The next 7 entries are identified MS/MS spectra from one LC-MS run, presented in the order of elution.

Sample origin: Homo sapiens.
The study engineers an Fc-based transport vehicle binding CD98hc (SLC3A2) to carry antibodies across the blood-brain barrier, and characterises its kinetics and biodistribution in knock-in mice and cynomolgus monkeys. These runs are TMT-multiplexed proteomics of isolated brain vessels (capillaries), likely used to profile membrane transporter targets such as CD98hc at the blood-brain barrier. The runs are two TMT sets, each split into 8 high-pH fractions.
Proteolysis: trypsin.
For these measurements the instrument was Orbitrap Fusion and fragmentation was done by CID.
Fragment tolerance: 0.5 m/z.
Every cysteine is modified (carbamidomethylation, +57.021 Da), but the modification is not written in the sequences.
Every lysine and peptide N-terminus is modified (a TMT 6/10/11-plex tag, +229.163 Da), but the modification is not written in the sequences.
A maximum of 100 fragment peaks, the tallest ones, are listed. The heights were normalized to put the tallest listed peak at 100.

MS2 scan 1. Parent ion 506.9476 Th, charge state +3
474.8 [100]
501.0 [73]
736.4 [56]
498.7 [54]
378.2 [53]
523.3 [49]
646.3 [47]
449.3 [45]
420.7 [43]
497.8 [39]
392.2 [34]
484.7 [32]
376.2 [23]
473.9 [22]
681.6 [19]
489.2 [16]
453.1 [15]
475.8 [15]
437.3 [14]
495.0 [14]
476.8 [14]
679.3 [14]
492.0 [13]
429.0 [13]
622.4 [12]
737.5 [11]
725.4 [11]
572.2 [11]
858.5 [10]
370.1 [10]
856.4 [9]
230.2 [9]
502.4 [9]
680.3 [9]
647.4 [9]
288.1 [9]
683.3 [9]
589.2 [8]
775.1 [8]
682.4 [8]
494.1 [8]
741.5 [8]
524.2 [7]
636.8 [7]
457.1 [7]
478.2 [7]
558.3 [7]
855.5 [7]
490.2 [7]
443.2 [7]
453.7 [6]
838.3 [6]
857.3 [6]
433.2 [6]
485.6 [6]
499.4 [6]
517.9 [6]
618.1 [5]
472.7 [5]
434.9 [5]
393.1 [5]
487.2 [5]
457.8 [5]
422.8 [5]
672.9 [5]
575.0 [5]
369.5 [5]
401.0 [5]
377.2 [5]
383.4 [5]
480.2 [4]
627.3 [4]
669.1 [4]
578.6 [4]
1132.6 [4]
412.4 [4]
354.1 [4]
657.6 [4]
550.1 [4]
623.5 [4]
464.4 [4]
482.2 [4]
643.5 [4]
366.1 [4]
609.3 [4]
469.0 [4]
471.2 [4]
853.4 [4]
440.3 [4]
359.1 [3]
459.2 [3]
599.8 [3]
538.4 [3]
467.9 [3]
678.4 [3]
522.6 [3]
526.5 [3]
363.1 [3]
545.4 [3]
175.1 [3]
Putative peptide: ACNAHGGVFK
Match confidence: 99%
Chemical formula: C61[13C]8H109N17[15N]2O17S; Species: Homo sapiens
What each peak is: prec-H2O+++ 501.0, y5 736.4, b8++ 498.7, y2 523.3, b4 646.3, b7++ 449.3, b6++ 420.7, b5++ 392.2, y1 376.2, y6++ 437.3, y4 679.3, y3 622.4, y5 iso1 737.5, b9++ 572.2, y6-NH3 856.4, b4 iso1 647.4, b3++ 288.1, y2 iso1 524.2, b2-H2O 443.2, y6-NH3 iso1 857.3, a2 433.2, y1 iso1 377.2, y3 iso1 623.5

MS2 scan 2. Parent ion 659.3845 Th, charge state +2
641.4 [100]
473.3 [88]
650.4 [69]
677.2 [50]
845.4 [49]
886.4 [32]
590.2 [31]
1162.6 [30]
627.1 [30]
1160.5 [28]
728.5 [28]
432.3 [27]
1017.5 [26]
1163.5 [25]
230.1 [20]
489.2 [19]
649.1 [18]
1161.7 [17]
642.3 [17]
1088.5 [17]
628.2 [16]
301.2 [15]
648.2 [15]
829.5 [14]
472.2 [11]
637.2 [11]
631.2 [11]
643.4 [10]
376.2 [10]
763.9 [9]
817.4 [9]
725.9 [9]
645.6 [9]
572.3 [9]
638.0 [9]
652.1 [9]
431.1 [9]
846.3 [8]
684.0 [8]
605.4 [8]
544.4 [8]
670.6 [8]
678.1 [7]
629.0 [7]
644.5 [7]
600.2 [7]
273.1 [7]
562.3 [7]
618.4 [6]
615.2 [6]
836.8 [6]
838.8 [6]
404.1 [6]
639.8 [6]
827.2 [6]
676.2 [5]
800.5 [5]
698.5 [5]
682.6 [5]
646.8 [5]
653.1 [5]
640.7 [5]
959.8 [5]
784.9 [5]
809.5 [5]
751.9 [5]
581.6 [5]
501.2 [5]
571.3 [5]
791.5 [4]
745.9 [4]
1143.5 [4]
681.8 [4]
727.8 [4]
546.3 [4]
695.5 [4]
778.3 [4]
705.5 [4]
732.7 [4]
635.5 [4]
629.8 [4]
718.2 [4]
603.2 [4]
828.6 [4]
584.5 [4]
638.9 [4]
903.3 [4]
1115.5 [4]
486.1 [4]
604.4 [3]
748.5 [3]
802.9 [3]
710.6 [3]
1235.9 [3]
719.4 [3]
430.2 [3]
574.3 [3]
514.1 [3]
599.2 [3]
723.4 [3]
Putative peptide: AMGTSPAPK
Match confidence: 99%
Chemical formula: C52[13C]8H102N12[15N]2O16S; Species: Homo sapiens
What each peak is: y4 641.4, y2 473.3, prec-H2O++ 650.4, b5 677.2, b7 845.4, y7 886.4, b4 590.2, y5 728.5, b2 432.3, y8 1017.5, b3 489.2, y4 iso1 642.3, b1 301.2, y6 829.5, b3-NH3 472.2, y1 376.2, a7 817.4, b4-H2O 572.3, b7 iso1 846.3, y3 544.4, b5 iso1 678.1, a1 273.1, a4 562.3

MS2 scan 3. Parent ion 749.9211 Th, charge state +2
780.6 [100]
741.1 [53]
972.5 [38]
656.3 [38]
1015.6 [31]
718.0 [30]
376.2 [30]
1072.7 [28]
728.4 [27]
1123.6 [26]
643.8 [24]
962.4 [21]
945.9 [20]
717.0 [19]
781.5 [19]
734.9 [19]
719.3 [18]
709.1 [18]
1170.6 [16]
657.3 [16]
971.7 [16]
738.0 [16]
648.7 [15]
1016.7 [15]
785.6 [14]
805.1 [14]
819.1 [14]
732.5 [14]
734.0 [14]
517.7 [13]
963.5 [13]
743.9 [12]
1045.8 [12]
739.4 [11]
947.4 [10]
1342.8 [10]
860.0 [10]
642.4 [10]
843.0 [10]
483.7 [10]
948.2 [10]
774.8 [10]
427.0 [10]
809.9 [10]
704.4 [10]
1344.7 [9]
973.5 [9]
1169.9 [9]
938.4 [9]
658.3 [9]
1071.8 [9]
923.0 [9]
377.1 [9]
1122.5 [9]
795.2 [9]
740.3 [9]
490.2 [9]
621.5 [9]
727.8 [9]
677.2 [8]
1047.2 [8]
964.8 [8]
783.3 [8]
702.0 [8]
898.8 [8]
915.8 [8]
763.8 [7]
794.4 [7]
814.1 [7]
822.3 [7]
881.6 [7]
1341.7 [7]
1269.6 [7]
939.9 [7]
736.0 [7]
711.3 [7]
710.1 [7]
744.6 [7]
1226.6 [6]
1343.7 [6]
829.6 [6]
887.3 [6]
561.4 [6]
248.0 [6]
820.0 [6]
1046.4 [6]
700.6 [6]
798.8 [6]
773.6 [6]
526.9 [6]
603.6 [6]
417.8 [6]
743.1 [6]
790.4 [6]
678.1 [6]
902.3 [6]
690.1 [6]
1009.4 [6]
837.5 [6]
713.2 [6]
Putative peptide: FIATCSVDK
Match confidence: 90%
Chemical formula: C61[13C]8H113N13[15N]2O19S; Species: Homo sapiens
What each peak is: prec-H2O++ 741.1, y1 376.2, b8 1123.6, y6 938.4, y8 1122.5, b2 490.2, a5 794.4, b5 822.3, b3 561.4, y7 1009.4, y5 837.5

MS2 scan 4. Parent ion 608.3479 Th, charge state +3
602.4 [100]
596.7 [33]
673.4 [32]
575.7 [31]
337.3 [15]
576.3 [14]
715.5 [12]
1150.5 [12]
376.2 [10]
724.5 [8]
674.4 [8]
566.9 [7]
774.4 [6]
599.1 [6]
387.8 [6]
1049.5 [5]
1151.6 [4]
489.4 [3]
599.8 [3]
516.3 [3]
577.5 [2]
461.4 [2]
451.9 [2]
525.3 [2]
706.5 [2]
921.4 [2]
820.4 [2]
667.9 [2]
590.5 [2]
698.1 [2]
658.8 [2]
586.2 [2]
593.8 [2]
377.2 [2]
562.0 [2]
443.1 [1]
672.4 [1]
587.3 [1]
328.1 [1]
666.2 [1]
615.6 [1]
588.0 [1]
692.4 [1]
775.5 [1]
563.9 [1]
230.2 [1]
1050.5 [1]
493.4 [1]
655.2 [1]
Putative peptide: FTVDQTQTPSLK
Match confidence: 99%
Chemical formula: C76[13C]8H137N17[15N]2O25; Species: Homo sapiens
What each peak is: prec-H2O+++ 602.4, y4 673.4, b8++ 575.7, y4++ 337.3, y3 576.3, b11-H2O++ or y11-NH3++ 715.5, b8 1150.5, y1 376.2, y5 774.4, y5++ 387.8, b7 1049.5, b8 iso1 1151.6, y2 489.4, b7-H2O++ 516.3, y3 iso1 577.5, b6++ 461.4, y6++ 451.9, b7++ 525.3, b6 921.4, y5 iso1 775.5, b7 iso1 1050.5

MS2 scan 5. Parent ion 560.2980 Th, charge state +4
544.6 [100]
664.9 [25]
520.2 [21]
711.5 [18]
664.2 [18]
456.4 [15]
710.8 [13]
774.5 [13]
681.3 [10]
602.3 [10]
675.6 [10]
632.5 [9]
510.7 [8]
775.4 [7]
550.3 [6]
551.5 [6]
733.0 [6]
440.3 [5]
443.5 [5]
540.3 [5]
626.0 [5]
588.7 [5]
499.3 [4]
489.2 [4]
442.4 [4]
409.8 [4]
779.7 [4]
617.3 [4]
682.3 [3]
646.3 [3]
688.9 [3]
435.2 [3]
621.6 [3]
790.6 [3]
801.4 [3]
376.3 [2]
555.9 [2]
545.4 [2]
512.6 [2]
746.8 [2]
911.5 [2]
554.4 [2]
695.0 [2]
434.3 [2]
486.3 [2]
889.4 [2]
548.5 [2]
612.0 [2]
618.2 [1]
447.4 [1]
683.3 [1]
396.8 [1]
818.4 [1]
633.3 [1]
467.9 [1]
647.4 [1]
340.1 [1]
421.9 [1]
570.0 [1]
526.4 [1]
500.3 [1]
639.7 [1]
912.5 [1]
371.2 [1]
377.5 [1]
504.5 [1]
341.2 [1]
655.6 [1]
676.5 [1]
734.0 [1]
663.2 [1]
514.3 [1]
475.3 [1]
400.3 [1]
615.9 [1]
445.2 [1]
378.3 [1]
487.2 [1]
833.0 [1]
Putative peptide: GIVFQHPEIVAHMDLM[+15.9949]R
Match confidence: 95%
Chemical formula: C97[13C]4H161N26[15N]O26S2; Species: Homo sapiens
What each peak is: b12+++ 520.2, y11++ or y5-NH3 664.2, b6++ 456.4, b11++ 710.8, b5 774.5, y5 681.3, b14+++ 602.3, b10++ 675.6, b5 iso1 775.4, y4 550.3, y12++ 733.0, b9++ 626.0, b3 499.3, y5 iso1 682.3, b4 646.3, y3 435.2, b4 iso1 647.4, b3 iso1 500.3

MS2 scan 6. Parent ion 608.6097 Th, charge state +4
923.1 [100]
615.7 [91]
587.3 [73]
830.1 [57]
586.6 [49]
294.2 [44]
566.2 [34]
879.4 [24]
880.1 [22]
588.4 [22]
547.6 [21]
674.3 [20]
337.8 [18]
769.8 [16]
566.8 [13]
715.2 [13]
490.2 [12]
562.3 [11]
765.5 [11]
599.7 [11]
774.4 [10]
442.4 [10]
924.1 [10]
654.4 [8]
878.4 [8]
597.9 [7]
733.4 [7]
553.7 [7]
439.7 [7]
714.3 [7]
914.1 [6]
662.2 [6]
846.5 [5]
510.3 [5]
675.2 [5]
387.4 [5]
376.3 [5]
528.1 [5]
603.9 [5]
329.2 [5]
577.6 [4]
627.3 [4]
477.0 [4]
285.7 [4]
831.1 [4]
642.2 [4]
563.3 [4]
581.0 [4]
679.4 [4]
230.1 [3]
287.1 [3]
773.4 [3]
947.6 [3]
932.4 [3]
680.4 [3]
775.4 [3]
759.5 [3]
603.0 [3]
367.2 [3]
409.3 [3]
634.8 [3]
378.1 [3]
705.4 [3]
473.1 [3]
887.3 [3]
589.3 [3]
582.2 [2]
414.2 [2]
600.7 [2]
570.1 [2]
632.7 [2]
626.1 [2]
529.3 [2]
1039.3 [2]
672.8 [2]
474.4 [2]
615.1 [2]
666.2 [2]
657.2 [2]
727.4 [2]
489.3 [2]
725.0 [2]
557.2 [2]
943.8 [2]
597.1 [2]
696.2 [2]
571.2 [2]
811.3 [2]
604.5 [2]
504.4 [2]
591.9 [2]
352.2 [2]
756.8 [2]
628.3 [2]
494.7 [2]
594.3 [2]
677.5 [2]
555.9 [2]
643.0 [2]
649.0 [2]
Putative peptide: LNVFAKPEATEVSPNK
Match confidence: 99%
Chemical formula: C102[13C]12H186N23[15N]3O31; Species: Homo sapiens
What each peak is: b13++ 923.1, y3 587.3, b11++ 830.1, y3++ 294.2, b6++ 566.2, b12++ 879.4, y3 iso1 588.4, y4 674.3, y4++ 337.8, b9++ 715.2, y2 490.2, b10++ 765.5, b5 774.4, y4 iso1 675.2, y1 376.3, y5 773.4, b5 iso1 775.4

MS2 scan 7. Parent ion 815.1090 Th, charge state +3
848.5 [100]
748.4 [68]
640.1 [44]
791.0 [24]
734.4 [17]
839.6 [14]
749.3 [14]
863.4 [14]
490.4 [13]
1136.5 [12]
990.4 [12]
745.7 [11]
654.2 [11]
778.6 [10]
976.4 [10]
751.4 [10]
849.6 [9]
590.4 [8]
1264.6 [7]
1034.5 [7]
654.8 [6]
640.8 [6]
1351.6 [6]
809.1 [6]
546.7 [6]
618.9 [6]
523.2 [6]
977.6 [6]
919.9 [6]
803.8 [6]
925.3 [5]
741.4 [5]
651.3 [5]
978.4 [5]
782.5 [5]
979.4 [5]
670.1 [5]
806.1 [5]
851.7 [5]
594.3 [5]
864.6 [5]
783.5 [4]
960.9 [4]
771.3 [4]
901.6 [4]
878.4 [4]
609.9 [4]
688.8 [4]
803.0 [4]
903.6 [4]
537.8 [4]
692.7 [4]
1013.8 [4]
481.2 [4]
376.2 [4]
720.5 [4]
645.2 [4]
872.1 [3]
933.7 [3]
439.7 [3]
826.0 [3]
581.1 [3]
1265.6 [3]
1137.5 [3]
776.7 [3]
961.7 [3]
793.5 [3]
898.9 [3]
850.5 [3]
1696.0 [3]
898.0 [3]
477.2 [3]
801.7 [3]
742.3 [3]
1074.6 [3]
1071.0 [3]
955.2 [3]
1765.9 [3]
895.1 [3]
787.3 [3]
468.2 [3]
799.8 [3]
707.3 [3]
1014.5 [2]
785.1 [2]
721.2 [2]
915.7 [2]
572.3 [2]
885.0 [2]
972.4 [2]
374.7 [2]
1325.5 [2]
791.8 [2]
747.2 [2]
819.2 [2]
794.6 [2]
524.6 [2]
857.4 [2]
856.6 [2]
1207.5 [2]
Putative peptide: AAQIGAHTLSGACLDPGAFK
Match confidence: 99%
Chemical formula: C102[13C]8H177N27[15N]2O31S; Species: Homo sapiens
What each peak is: b15++ 848.5, y5 748.4, b14++ 791.0, b13++ 734.4, b15-H2O++ 839.6, y5 iso1 749.3, y6 863.4, b8++ 490.4, y8 1136.5, b12++ 654.2, y7 976.4, b10++ 590.4, y10 1264.6, b19++ 1034.5, y11 1351.6, b11++ 618.9, y2 523.2, b6 741.4, y4 651.3, y3 594.3, y6 iso1 864.6, b18++ 960.9, b7 878.4, y1 376.2, b7++ 439.7, y10 iso1 1265.6, y8 iso1 1137.5, b6 iso1 742.3, y9 1207.5